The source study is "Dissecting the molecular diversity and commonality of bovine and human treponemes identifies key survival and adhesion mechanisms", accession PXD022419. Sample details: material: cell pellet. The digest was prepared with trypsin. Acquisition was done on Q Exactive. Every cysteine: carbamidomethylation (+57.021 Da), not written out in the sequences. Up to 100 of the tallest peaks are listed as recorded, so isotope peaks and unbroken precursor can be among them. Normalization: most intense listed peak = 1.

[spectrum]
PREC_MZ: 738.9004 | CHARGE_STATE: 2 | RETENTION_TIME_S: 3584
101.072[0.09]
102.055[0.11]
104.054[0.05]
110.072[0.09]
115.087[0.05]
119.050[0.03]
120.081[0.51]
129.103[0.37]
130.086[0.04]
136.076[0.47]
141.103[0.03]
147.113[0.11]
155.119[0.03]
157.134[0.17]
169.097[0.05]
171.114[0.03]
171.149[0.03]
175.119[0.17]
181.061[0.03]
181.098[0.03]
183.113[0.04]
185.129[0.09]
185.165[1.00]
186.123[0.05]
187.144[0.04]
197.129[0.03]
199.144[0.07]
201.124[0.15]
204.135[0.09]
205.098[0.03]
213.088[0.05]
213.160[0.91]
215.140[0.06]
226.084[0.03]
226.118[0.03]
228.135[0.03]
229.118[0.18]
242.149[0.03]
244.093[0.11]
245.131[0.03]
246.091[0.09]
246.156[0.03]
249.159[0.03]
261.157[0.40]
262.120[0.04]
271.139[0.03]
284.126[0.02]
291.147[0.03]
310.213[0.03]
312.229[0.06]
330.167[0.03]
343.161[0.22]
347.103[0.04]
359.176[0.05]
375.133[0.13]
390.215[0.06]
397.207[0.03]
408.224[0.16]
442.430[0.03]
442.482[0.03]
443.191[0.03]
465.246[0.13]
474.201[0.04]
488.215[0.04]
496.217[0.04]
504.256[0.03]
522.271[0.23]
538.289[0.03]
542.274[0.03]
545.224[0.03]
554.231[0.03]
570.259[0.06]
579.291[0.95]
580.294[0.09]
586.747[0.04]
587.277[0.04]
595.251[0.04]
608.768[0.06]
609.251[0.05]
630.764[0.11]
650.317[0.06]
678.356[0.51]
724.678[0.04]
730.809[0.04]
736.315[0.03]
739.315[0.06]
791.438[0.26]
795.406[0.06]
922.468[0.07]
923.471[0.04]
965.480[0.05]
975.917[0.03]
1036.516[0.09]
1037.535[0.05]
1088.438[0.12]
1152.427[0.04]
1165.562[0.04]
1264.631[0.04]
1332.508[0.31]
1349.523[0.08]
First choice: IVVENMLVGGGFGGK [0.99]
Chemical formula: C66H109N17O19S
Calculated monoisotopic mass: 1475.7806 Da
Precursor mass error: +3.8 ppm
Backbone bonds with an ion: 13 of 14
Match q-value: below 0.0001
Source protein: Selenium-dependent molybdenum hydroxylase 1 (xdh, A0A0B7GUE1)
Neutral mass: 1475.786 Da
Stretches of unproven order: I1-V2
Ion assignments: immonium E (102.055); immonium M (104.054); immonium F (120.081); y1-H2O (129.103); y1-NH3 (130.086); y1 (147.113); int. VV-CO (171.149); a2 (185.165); y2-H2O (186.123); int. VV (199.144); int. VE-CO (201.124); y2 (204.135); int. GF (205.098); b2 (213.160); int. EN-H2O (226.084); int. VE (229.118); int. EN (244.093); int. ML (245.131); int. NM (246.091); y3 (261.157); int. GGF (262.120); int. VGGG (271.139); b3 (312.229); int. VEN (343.161); int. NML (359.176); int. ENM (375.133); y4-H2O (390.215); y4 (408.224); y5 (465.246); int. VENM (474.201); int. ENML (488.215); y6 (522.271); b5-NH3 (538.289); y7 (579.291); y7 isotope (580.294); y8 (678.356); y9 (791.438); y10 (922.468); y10 isotope (923.471); y11 (1036.516); y12 (1165.562); y13 (1264.631)